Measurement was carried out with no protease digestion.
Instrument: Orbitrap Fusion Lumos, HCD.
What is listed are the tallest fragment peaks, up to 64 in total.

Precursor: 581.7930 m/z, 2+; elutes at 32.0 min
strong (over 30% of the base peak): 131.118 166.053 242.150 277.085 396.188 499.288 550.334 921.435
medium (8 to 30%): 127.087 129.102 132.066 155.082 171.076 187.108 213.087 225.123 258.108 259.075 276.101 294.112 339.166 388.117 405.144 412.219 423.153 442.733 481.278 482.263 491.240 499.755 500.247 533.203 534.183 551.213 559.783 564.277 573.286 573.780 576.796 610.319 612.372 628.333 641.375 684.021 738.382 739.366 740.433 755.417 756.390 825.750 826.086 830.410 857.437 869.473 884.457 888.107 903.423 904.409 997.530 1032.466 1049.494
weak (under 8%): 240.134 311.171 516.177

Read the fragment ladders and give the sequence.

Precursor record: m/z 581.7930 | charge 2+ | neutral mass 1161.571 Da.

Stepping through the y ions from the C-terminus, beginning from water plus a proton (19.018):
y1 166.053: +147.035 = M(+15.99)
y2 294.112: +128.059 = Q
y3 423.153: +129.041 = E
y4 551.213: +128.060 = Q
y ion 921.435: +370.222 = unidentified residues
y ion 1049.494: +128.059 = Q
From the final y ion to the whole peptide (MH+): 113.08 = L/I

Beginning at a proton (1.007), read the b ions from the N-terminus:
b2 242.150: +241.143 = tentatively L/I + Q, order unknown
b4 499.288: +257.138 = tentatively E + K, or R + T, order unknown
b5 612.372: +113.084 = L/I
b6 740.433: +128.061 = Q
b7 869.473: +129.040 = E
b8 997.530: +128.057 = Q
From the final b ion to the whole peptide (MH+ minus water): 147.04 = M(+15.99)

These singly charged ions give only part of the sequence: LQ<257.138>LQEQM(+15.99). Leu and Ile weigh the same, so both are written L.

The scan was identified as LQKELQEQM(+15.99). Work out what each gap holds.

257.138: KE, 257.138 by calculation
Whole peptide: calculated 1161.570 Da, measured 1161.571.

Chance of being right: 99%
Assigned peaks:
166.05: y1
225.12: b2-NH3
242.15: b2
258.11: int. QE
276.10: y2-H2O
277.09: y2-NH3
294.11: y2
405.14: y3-H2O
423.15: y3
481.28: b4-H2O
482.26: b4-NH3
499.29: b4
533.20: y4-H2O
534.18: y4-NH3
551.21: y4
612.37: b5
740.43: b6
857.44: y7-CH4SO
869.47: b7
903.42: y7-H2O
904.41: y7-NH3
921.44: y7
997.53: b8
1032.47: y8-NH3
1049.49: y8